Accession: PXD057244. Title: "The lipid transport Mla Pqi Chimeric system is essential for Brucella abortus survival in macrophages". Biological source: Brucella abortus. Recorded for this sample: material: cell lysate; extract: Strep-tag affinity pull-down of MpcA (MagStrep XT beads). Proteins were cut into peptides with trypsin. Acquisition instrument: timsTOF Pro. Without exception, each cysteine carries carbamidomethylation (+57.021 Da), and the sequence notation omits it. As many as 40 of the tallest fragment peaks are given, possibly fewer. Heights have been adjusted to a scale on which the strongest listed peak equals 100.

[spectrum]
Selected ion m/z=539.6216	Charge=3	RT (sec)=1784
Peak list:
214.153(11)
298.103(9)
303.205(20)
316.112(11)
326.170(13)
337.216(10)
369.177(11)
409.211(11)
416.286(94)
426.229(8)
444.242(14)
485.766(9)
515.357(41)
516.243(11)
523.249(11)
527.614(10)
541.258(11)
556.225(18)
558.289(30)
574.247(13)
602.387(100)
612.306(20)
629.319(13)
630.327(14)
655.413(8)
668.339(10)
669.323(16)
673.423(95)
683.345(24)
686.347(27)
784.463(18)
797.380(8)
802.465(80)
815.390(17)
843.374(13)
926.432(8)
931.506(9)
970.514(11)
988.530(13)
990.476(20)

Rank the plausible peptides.
QITTNAGEEASVIVGK, very strong, 99%

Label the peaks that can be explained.
602.387: y6
673.423: y7
416.286: y4
802.465: y8
515.357: y5
558.289: b5
686.347: b7
303.205: y3
612.306: b6-NH3
784.463: y8-H2O
815.390: b8
669.323: b7-NH3
444.242: b4
988.530: y10
629.319: b6
326.170: b3-NH3
541.258: b5-NH3
214.153: a2
316.112: int. GEE
970.514: y10-H2O
668.339: b7-H2O
337.216: y7 2+
298.103: int. GEE-H2O
931.506: y9
485.766: y10-H2O 2+
426.229: b4-H2O
797.380: b8-H2O
926.432: b9-H2O
655.413: y7-H2O